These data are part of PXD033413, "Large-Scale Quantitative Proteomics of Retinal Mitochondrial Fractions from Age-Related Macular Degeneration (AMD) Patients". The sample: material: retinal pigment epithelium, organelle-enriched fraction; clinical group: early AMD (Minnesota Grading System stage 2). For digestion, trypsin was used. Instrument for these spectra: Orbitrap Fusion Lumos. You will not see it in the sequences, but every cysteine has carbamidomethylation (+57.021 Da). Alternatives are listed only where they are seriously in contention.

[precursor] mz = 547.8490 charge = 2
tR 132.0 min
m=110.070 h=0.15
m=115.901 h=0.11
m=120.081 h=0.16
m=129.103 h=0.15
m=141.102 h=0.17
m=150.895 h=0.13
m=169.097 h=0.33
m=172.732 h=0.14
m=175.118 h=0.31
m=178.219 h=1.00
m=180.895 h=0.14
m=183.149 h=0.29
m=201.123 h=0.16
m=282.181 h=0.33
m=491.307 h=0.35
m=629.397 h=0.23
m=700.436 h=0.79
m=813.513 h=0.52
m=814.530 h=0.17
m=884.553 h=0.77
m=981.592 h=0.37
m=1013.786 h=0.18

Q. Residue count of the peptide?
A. Residue count: 10.

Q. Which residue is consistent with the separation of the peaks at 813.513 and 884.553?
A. Gap 71.040: alanine (A), residue mass 71.037.

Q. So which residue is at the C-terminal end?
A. R, arginine.

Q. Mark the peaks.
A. [(175.118, "y1"), (629.397, "y5"), (700.436, "y6"), (813.513, "y7"), (884.553, "y8"), (491.307, "y9++"), (282.181, "b3"), (183.149, "a2"), (141.102, "int PA-CO"), (169.097, "int PA")]

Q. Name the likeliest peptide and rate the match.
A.
1) LPAIALDLLR [very strong, 99%]